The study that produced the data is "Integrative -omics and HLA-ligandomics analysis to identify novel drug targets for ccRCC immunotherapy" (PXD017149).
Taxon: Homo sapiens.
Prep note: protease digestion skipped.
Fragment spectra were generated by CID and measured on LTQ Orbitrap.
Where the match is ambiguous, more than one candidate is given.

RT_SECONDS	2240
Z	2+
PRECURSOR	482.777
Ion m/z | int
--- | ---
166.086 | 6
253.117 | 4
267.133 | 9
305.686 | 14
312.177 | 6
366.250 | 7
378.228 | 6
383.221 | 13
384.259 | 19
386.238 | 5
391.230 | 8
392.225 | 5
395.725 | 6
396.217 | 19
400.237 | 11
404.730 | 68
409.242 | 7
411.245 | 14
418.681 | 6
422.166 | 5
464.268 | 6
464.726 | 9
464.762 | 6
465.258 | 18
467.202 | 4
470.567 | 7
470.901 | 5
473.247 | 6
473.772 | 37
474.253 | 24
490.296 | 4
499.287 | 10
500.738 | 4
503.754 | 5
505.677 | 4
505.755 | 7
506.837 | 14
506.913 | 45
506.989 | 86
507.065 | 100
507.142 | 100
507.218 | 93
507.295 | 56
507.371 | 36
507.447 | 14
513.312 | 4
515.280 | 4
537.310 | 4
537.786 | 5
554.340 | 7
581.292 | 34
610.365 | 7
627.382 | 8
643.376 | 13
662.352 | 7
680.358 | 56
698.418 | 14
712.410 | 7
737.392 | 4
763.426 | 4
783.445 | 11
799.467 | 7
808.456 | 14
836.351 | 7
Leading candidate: GVKVDKATF [very strong]
Elemental formula: C44H73N11O13 | Calculated monoisotopic mass: 963.5389 Da | Intensity explained: 29% | Cleavages seen: 7 of 8 | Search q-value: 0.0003 | Protein match: Rho GDP-dissociation inhibitor 2 (ARHGDIB, P52566) | Organism: Homo sapiens | Precursor neutral mass: 963.539 Da
Interpreted peaks:
y1 166.086
y2 267.133
b4-H2O 366.250
b4 384.259
b8-H2O++ 391.230
y7-H2O++ 395.725
y7-NH3++ 396.217
b8++ 400.237
y7++ 404.730
precursor-H2O++ 473.772
b5 499.287
y5 581.292
b6 627.382
y6-H2O 662.352
y6 680.358
b7 698.418
b8 799.467
y7 808.456
Likely co-fragmented peptide: VQRGIGTAY, charge 2, m/z 482.76; its peaks: y2 253.117, b5 554.340, b7 712.410, y7 737.392, b8 783.445